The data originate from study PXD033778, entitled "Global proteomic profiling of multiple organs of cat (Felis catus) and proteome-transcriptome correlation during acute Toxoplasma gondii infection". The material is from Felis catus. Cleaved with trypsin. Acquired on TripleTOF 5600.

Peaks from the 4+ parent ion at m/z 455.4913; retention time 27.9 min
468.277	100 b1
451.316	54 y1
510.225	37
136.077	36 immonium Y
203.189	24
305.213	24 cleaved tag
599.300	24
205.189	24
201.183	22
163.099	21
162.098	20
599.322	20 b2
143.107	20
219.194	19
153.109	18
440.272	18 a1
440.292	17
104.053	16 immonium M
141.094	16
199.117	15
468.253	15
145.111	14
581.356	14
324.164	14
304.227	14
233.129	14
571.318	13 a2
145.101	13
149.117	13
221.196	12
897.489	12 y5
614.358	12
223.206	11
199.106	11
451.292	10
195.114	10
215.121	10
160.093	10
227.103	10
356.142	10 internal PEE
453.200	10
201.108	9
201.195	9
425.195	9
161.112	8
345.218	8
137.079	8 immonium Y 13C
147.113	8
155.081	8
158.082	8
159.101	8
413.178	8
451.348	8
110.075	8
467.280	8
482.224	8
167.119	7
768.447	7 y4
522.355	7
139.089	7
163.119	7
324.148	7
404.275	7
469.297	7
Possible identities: {"(itraq8)-YMPPEEGPYK(itraq8)": "secure, 99%"}
Chemical formula: C70[13C]14H127N17[15N]2O23S
Calculated mass: 1817.9483 Da
Explained intensity: 33%
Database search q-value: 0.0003
Species: Felis catus
Observed mass: 1817.936 Da